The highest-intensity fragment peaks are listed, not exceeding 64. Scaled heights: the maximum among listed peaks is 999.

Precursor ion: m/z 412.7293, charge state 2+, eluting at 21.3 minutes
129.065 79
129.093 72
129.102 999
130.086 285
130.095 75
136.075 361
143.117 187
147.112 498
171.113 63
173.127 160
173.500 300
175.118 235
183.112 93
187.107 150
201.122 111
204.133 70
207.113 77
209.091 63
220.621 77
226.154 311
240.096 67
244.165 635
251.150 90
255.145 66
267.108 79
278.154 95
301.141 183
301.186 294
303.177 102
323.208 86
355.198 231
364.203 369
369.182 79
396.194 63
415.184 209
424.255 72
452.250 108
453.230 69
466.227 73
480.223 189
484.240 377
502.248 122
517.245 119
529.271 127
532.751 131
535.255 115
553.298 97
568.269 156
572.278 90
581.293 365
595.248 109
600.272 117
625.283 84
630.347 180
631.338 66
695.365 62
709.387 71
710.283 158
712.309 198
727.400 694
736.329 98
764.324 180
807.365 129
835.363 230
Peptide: EKEPPPK - 30% or EKPEPPK - 20%
Neutral mass: 823.444 Da
Labelled peaks (best match):
129.065 79 unassigned
129.093 72 unassigned
129.102 999 y1-18
130.086 285 y1-17
130.095 75 unassigned
136.075 361 unassigned
143.117 187 unassigned
147.112 498 y1
171.113 63 unassigned
173.127 160 unassigned
173.500 300 unassigned
175.118 235 unassigned
183.112 93 unassigned
187.107 150 unassigned
201.122 111 unassigned
204.133 70 unassigned
207.113 77 unassigned
209.091 63 unassigned
220.621 77 unassigned
226.154 311 y2-18
240.096 67 unassigned
244.165 635 y2
251.150 90 unassigned
255.145 66 unassigned
267.108 79 unassigned
278.154 95 unassigned
301.141 183 unassigned
301.186 294 unassigned
303.177 102 unassigned
323.208 86 y3-18
355.198 231 int KEP
364.203 369 unassigned
369.182 79 b3-18
396.194 63 unassigned
415.184 209 unassigned
424.255 72 unassigned
452.250 108 int KEPP
453.230 69 unassigned
466.227 73 b4-18
480.223 189 unassigned
484.240 377 b4
502.248 122 unassigned
517.245 119 unassigned
529.271 127 unassigned
532.751 131 unassigned
535.255 115 unassigned
553.298 97 a5
568.269 156 unassigned
572.278 90 unassigned
581.293 365 b5
595.248 109 unassigned
600.272 117 unassigned
625.283 84 unassigned
630.347 180 unassigned
631.338 66 unassigned
695.365 62 unassigned
709.387 71 unassigned
710.283 158 unassigned
712.309 198 unassigned
727.400 694 unassigned
736.329 98 unassigned
764.324 180 unassigned
807.365 129 unassigned
835.363 230 unassigned

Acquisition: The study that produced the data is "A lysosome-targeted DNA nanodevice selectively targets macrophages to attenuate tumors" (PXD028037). Sample organism: Mus musculus. Protein digestion was performed with trypsin. How were the spectra acquired? On Orbitrap Fusion Lumos, using HCD.